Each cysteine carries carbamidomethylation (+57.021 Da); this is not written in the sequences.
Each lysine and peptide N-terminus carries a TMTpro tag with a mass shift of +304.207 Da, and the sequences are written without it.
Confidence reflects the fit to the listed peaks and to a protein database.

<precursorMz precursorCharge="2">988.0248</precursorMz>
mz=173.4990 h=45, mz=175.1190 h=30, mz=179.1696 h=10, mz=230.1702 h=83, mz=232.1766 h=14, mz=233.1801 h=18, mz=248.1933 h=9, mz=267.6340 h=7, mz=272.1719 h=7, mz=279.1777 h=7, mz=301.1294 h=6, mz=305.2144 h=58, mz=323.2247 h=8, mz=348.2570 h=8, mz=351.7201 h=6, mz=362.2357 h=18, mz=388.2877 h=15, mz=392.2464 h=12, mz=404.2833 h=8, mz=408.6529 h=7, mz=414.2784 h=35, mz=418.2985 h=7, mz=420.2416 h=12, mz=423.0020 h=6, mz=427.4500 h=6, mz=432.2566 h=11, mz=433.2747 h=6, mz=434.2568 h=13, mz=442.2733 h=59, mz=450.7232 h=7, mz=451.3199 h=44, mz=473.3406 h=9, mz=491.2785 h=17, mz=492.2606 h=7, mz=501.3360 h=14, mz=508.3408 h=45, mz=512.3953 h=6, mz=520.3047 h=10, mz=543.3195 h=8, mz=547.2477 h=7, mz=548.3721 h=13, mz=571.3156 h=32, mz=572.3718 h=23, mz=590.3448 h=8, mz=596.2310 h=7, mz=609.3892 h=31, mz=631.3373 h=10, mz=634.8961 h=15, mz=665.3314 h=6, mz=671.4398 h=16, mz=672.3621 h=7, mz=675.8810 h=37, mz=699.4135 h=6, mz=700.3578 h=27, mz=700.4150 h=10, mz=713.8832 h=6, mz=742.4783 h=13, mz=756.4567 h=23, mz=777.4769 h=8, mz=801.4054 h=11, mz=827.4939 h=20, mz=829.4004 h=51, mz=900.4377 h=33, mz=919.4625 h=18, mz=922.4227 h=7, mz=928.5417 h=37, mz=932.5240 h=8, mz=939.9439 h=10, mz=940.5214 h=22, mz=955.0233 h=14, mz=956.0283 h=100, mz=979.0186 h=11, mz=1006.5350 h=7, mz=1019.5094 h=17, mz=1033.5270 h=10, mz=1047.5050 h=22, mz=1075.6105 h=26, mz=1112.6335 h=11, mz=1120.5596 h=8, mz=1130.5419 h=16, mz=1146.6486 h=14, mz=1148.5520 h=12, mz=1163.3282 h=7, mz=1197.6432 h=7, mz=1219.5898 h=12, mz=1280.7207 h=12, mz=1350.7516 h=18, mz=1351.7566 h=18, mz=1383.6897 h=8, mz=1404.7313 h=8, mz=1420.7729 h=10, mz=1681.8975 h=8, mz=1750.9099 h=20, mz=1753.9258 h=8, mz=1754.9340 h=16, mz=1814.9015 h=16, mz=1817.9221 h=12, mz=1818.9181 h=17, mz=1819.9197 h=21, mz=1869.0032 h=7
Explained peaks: 451.3199 = y1 | 508.3408 = y2 | 609.3892 = y3 | 756.4567 = y4 | 827.4939 = y5 | 928.5417 = y6 | 1075.6105 = y7 | 1146.6486 = y8 | 1404.7313 = y10 | 442.2733 = b1 | 571.3156 = b2 | 700.3578 = b3 | 829.4004 = b4 | 900.4377 = b5 | 1047.5050 = b6 | 1148.5520 = b7 | 1219.5898 = b8 | 1130.5419 = b7-H2O | 414.2784 = a1 | 543.3195 = a2 | 672.3621 = a3 | 801.4054 = a4 | 1019.5094 = a6 | 1120.5596 = a7 | 979.0186 = precursor-H2O++ | 305.2144 = cleaved tag
Proposed sequence: HEEEAFTAFTGK
Chance of being right: 0.99
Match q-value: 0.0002; Order not shown by the fragments: none

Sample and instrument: The sample comes from Rattus norvegicus. Sample details: material: whole brain. The peptides come from proteins digested with trypsin. How were the spectra acquired? On Orbitrap Fusion, using HCD.